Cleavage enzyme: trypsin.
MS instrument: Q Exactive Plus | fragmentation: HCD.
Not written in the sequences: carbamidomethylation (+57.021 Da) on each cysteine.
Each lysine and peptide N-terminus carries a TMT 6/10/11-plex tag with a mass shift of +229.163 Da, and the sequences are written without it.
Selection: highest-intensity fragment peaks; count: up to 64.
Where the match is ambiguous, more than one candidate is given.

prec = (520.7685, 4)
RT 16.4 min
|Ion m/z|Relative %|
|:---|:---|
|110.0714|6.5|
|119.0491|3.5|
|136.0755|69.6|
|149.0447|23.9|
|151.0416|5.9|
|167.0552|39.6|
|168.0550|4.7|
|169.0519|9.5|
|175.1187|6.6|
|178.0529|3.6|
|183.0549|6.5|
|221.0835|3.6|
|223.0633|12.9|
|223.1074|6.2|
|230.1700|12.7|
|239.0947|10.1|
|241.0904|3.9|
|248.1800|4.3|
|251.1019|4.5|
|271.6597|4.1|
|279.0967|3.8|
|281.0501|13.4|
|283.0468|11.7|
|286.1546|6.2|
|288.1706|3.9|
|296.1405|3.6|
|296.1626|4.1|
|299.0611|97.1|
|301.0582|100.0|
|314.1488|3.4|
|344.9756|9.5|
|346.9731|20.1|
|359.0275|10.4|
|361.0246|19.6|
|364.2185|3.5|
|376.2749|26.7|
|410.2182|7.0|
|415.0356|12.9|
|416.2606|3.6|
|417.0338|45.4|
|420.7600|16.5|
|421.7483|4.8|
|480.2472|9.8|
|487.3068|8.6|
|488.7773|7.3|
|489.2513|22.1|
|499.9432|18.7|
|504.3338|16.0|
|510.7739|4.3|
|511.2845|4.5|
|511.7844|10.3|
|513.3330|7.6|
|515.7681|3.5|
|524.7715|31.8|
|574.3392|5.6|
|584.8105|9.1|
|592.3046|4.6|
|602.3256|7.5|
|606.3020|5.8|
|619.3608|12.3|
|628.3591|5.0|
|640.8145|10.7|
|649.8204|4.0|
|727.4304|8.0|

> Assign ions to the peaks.
immonium H 110.07, immonium Y 136.08, cleaved tag 230.17, b3++ 296.16, y1+ 376.27, b5++ 410.22, b7-H2O++ 480.25, y2-NH3+ 487.31, b7++ 489.25, y2+ 504.33, b8-H2O++ 515.77, b8++ 524.77, b9++ 606.30, y3+ 619.36, b10-H2O++ 640.81, b10++ 649.82

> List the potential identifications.
HSHLDTGAYSYDQK, probability 99%